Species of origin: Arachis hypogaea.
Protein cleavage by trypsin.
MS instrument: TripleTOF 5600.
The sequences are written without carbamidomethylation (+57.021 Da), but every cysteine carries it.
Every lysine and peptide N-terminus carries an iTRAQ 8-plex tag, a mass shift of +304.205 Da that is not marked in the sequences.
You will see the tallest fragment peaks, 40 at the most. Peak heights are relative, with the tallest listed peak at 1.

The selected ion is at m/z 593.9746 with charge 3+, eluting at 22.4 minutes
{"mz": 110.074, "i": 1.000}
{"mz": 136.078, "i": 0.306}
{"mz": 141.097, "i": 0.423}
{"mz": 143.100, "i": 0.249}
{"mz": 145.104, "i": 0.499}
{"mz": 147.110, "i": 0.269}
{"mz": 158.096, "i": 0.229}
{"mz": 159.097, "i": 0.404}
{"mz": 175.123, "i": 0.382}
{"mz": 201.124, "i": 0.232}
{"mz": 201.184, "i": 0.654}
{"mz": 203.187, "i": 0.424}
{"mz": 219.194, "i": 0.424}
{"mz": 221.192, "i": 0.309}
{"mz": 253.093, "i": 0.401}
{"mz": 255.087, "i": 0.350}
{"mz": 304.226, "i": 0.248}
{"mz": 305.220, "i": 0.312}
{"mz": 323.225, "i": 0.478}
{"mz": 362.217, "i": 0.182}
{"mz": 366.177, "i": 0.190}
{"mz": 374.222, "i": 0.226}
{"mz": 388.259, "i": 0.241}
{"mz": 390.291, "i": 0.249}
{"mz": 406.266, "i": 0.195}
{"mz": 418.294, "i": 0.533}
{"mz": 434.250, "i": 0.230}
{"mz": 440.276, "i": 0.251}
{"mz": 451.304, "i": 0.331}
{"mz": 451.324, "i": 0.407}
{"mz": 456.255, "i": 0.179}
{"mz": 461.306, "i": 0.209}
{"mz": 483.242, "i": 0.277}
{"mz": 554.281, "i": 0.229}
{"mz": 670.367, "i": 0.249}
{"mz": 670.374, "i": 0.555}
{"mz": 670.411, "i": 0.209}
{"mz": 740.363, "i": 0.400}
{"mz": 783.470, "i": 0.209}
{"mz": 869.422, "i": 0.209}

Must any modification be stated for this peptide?
Nope.

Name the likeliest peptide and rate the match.
LHDLQEWAGHNR [confident]

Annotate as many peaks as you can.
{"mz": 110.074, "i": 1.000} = H immonium
{"mz": 136.078, "i": 0.306} = unassigned
{"mz": 141.097, "i": 0.423} = unassigned
{"mz": 143.100, "i": 0.249} = unassigned
{"mz": 145.104, "i": 0.499} = unassigned
{"mz": 147.110, "i": 0.269} = unassigned
{"mz": 158.096, "i": 0.229} = unassigned
{"mz": 159.097, "i": 0.404} = unassigned
{"mz": 175.123, "i": 0.382} = unassigned
{"mz": 201.124, "i": 0.232} = unassigned
{"mz": 201.184, "i": 0.654} = unassigned
{"mz": 203.187, "i": 0.424} = unassigned
{"mz": 219.194, "i": 0.424} = unassigned
{"mz": 221.192, "i": 0.309} = unassigned
{"mz": 253.093, "i": 0.401} = unassigned
{"mz": 255.087, "i": 0.350} = unassigned
{"mz": 304.226, "i": 0.248} = unassigned
{"mz": 305.220, "i": 0.312} = unassigned
{"mz": 323.225, "i": 0.478} = unassigned
{"mz": 362.217, "i": 0.182} = unassigned
{"mz": 366.177, "i": 0.190} = int HDL
{"mz": 374.222, "i": 0.226} = unassigned
{"mz": 388.259, "i": 0.241} = unassigned
{"mz": 390.291, "i": 0.249} = unassigned
{"mz": 406.266, "i": 0.195} = unassigned
{"mz": 418.294, "i": 0.533} = b1
{"mz": 434.250, "i": 0.230} = unassigned
{"mz": 440.276, "i": 0.251} = unassigned
{"mz": 451.304, "i": 0.331} = unassigned
{"mz": 451.324, "i": 0.407} = unassigned
{"mz": 456.255, "i": 0.179} = unassigned
{"mz": 461.306, "i": 0.209} = unassigned
{"mz": 483.242, "i": 0.277} = y4
{"mz": 554.281, "i": 0.229} = y5
{"mz": 670.367, "i": 0.249} = unassigned
{"mz": 670.374, "i": 0.555} = b3
{"mz": 670.411, "i": 0.209} = unassigned
{"mz": 740.363, "i": 0.400} = y6
{"mz": 783.470, "i": 0.209} = b4
{"mz": 869.422, "i": 0.209} = unassigned

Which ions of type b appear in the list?
b1, b3 and b4.